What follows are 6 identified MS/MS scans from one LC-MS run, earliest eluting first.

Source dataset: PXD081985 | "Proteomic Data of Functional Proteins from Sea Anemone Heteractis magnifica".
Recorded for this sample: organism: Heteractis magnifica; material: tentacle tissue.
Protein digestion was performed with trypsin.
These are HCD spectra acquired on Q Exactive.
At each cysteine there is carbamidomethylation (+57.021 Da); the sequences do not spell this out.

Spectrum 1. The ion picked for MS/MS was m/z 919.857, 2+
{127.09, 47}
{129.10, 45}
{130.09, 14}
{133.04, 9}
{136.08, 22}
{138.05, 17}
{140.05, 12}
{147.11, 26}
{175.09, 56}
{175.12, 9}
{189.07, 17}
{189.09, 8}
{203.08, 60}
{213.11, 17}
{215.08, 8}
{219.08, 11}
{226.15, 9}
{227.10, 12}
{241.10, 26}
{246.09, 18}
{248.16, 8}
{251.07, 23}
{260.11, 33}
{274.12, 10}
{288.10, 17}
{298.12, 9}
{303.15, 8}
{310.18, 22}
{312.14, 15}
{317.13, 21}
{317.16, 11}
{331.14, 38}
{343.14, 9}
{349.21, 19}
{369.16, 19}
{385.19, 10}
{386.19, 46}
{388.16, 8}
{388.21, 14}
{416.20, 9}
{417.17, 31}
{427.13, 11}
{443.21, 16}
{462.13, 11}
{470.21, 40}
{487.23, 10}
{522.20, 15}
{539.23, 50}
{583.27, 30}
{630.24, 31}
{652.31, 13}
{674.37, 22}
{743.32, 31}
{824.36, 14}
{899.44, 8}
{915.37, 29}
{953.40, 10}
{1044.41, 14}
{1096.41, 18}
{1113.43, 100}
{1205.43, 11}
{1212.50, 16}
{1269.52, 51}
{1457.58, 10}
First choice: AMAGM(ox)GVCEGDLCCYK with an M+1 precursor (confidence 99%)
Calculated monoisotopic mass: 1836.6973 Da
Explained intensity: 38%
Bond coverage: 10 of 15
Fragment ions:
* 129.10 = y1-H2O
* 130.09 = y1-NH3
* 133.04 = imm(C(cam))
* 136.08 = imm(Y)
* 147.11 = y1
* 175.09 = a2
* 203.08 = b2
* 260.11 = int(MAG)
* 274.12 = b3
* 303.15 = a4
* 310.18 = y2
* 317.13 = int(GVC)
* 331.14 = b4
* 462.13 = int(CEGD)
* 470.21 = y3
* 630.24 = y4
* 743.32 = y5
* 915.37 = y7
* 1044.41 = y8

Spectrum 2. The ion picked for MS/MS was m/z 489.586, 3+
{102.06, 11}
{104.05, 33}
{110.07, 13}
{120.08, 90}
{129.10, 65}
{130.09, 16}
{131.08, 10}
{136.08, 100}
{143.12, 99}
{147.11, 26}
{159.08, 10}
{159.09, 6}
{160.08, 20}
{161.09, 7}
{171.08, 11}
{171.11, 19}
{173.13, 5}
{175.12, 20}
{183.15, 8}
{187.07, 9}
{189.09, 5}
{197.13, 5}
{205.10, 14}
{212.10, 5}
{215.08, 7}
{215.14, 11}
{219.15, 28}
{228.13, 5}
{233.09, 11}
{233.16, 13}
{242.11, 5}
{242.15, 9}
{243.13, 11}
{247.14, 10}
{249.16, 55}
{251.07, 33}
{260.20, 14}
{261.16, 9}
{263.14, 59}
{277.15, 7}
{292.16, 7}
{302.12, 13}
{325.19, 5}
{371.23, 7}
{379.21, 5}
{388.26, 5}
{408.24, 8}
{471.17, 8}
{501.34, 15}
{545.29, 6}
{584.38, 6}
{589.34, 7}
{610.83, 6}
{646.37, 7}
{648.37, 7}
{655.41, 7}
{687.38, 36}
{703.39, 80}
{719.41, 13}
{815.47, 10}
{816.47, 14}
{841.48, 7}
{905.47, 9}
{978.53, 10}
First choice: GIMTSAGEAM(ox)LQIK with an M+1 precursor (confidence 99%)
Calculated monoisotopic mass: 1464.7316 Da
Explained intensity: 30%
Bond coverage: 7 of 13
Fragment ions:
* 102.06 = imm(E)
* 104.05 = imm(M)
* 129.10 = y1-H2O
* 130.09 = y1-NH3
* 143.12 = a2
* 147.11 = y1
* 171.11 = b2
* 260.20 = y2
* 371.23 = y3-NH3
* 501.34 = y4
* 584.38 = y5-CH4SO
* 648.37 = y5
* 655.41 = y6-CH4SO
* 719.41 = y6
* 841.48 = y8-CH4SO
* 905.47 = y8

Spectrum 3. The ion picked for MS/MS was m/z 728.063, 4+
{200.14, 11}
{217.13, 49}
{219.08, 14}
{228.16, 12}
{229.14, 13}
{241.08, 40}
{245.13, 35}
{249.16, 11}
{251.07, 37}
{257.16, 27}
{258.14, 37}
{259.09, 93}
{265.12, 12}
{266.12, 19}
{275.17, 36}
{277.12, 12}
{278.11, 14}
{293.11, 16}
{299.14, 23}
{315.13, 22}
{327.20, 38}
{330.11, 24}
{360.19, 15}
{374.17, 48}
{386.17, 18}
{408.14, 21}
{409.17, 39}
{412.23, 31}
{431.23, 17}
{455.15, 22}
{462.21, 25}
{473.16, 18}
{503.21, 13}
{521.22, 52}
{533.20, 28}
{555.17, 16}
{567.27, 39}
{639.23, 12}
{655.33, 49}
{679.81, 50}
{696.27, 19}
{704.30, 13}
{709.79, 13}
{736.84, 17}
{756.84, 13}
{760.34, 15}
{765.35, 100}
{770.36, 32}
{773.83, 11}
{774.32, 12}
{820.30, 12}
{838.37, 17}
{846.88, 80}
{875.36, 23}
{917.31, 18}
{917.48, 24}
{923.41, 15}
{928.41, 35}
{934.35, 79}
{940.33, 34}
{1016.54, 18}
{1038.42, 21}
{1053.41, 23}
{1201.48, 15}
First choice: ADQAM(ox)YEDLYYGNPYRGDN(deam)GWHQK with an M+1 precursor (confidence 90%)
Calculated monoisotopic mass: 2907.2195 Da
Explained intensity: 44%
Bond coverage: 14 of 23
Fragment ions:
* 257.16 = y2-H2O
* 258.14 = y2-NH3
* 275.17 = y2
* 315.13 = b3
* 386.17 = b4
* 408.14 = int(YED)
* 412.23 = y3
* 521.22 = int(YEDL)
* 533.20 = b5
* 555.17 = int(M(ox)YED)
* 655.33 = y5
* 679.81 = y11(2+)
* 696.27 = b6
* 704.30 = int(PYRGDN(deam))
* 736.84 = y12(2+)
* 756.84 = y13-NH3(2+)
* 765.35 = y13(2+)
* 770.36 = y6
* 838.37 = y14-NH3(2+)
* 846.88 = y14(2+)
* 928.41 = y15(2+)
* 940.33 = b8
* 1053.41 = b9

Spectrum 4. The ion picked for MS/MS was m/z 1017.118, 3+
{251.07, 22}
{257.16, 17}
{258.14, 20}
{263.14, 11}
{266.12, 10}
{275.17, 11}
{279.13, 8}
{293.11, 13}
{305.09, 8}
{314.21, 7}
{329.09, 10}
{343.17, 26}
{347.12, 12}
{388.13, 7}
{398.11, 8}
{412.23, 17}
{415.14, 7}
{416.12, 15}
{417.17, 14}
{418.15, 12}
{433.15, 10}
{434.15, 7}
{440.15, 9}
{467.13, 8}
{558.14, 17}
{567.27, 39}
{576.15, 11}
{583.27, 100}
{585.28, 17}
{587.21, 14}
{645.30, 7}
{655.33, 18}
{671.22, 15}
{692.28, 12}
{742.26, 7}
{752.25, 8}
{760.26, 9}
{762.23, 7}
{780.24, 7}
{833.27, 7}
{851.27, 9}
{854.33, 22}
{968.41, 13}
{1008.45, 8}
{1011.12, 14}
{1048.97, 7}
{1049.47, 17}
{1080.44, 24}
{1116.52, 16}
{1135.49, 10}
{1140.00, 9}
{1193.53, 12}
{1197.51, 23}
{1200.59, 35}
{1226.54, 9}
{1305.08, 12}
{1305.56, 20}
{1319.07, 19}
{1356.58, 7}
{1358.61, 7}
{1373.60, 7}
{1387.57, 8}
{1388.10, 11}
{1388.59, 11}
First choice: RADQAMYEDLYYGNPYRGDN(deam)GWHQK with an M+1 precursor (confidence 90%)
Calculated monoisotopic mass: 3047.3257 Da
Explained intensity: 25%
Bond coverage: 9 of 24
Fragment ions:
* 257.16 = y2-H2O
* 258.14 = y2-NH3
* 275.17 = y2
* 343.17 = b3
* 412.23 = y3
* 655.33 = y5
* 1011.12 = p-NH3(3+)
* 1080.44 = b9
* 1140.00 = b19(2+)
* 1193.53 = b10
* 1197.51 = b20(2+)
* 1319.07 = b22(2+)
* 1356.58 = b11
* 1358.61 = y11
* 1387.57 = b23(2+)

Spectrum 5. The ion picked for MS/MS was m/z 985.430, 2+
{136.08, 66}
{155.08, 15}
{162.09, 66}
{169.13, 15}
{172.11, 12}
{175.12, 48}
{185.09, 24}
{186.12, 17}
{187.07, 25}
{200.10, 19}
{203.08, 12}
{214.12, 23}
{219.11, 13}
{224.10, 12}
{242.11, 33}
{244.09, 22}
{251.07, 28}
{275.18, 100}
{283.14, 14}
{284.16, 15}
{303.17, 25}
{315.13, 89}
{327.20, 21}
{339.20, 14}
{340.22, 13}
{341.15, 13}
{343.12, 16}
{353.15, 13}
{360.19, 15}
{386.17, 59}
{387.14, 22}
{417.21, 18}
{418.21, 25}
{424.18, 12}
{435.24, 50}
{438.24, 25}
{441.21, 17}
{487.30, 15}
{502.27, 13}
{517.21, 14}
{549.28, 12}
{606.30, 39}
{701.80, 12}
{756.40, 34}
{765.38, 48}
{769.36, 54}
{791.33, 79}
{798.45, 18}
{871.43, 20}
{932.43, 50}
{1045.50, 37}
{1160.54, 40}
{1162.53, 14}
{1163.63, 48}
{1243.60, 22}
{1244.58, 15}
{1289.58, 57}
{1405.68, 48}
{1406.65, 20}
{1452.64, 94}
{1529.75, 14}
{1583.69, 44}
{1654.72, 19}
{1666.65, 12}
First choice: ADQAMYEDLYYGNPYR with an M+1 precursor (confidence 99%)
Calculated monoisotopic mass: 1967.8360 Da
Explained intensity: 46%
Bond coverage: 13 of 15
Fragment ions:
* 136.08 = imm(Y)
* 172.11 = int(QA-CO)
* 175.12 = y1
* 187.07 = b2
* 200.10 = int(QA)
* 203.08 = int(AM)
* 244.09 = int(DQ)
* 315.13 = b3
* 386.17 = b4
* 418.21 = y3-NH3
* 435.24 = y3
* 517.21 = b5
* 549.28 = y4
* 606.30 = y5
* 769.36 = y6
* 932.43 = y7
* 1045.50 = y8
* 1160.54 = y9
* 1289.58 = y10
* 1452.64 = y11
* 1583.69 = y12
* 1654.72 = y13

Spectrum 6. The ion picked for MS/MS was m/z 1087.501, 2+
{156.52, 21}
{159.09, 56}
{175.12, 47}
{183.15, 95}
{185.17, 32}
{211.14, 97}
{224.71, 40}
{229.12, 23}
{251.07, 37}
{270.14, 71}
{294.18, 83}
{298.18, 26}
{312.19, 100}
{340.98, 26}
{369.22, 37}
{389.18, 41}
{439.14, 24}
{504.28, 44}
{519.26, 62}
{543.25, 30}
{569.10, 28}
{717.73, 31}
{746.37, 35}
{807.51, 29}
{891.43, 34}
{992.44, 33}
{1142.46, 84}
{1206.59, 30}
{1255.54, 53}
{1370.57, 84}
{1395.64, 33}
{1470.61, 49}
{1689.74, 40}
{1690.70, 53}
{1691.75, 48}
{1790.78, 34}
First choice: TAPLTGYVDLGYCNEGWEK with an M+1 precursor (confidence 90%)
Calculated monoisotopic mass: 2171.9834 Da
Explained intensity: 41%
Bond coverage: 7 of 18
Fragment ions:
* 159.09 = imm(W)
* 270.14 = b3
* 294.18 = int(PLT-H2O)
* 312.19 = int(PLT)
* 519.26 = y4
* 992.44 = y17-NH3(2+)
* 1142.46 = y9
* 1255.54 = y10
* 1370.57 = y11
* 1689.74 = y14
* 1790.78 = y15